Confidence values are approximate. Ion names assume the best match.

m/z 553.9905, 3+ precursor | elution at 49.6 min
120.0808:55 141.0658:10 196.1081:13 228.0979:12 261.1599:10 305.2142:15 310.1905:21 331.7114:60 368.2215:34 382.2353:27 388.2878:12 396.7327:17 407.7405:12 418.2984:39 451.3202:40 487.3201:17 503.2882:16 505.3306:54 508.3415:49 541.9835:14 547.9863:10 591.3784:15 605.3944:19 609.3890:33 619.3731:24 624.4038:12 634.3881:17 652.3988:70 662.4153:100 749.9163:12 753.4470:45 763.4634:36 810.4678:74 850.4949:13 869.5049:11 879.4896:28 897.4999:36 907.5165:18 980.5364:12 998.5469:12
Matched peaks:
451.3202  y1
508.3415  y2
591.3784  y3
662.4153  y4
331.7114  y4^2
763.4634  y5
382.2353  y5^2
850.4949  y6
907.5165  y7
418.2984  b1
505.3306  b2
652.3988  b3
753.4470  b4
810.4678  b5
897.4999  b6
998.5469  b7
487.3201  b2-H2O
634.3881  b3-H2O
879.4896  b6-H2O
980.5364  b7-H2O
624.4038  a3
869.5049  a6
547.9863  parent-H2O^3
141.0658  internal-T(-h2o)G
120.0808  Imm-F
305.2142  intact tag
Best match: (tmtpro)-ISFTGSTAT(-h2o)GK(tmtpro)
Match confidence: 80%
Other possibilities: none of these (prob. 20%)
Precursor neutral mass: 1658.950 Da

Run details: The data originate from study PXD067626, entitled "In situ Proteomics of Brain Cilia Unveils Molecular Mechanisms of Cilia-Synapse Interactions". The material is from Mus musculus. Sample conditions: extract: streptavidin-enriched biotinylated proteins; fraction: fraction 10. Digestion was done with trypsin. Fragmentation type: HCD.